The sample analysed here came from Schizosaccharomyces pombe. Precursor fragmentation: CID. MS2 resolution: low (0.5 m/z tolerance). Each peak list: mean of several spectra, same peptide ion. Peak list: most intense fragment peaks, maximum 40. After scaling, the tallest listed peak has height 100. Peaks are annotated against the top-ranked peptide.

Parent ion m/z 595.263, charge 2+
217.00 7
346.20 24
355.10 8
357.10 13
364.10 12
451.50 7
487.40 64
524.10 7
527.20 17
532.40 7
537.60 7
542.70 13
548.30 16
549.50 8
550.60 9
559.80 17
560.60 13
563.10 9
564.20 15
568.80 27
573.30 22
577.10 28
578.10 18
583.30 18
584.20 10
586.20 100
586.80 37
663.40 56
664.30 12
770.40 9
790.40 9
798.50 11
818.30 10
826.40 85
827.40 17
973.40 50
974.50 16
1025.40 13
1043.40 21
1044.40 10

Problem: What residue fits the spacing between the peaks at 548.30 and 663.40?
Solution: The two peaks differ by 115.10; this matches aspartate (D), residue mass 115.03.

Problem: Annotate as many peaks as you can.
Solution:
b2	217.00
b3-H2O	346.20
b3	364.10
y7++	487.40
b4	527.20
y8++	537.60
y4	548.30
parent-H2O++	586.20
y5	663.40
y5 iso1	664.30
y6	826.40
y6 iso1	827.40
y7	973.40
y7 iso1	974.50
b8-H2O	1025.40
b8	1043.40
b8 iso1	1044.40

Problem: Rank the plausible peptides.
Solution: DTFYDC(+57.02)IQK
Reliability: 99%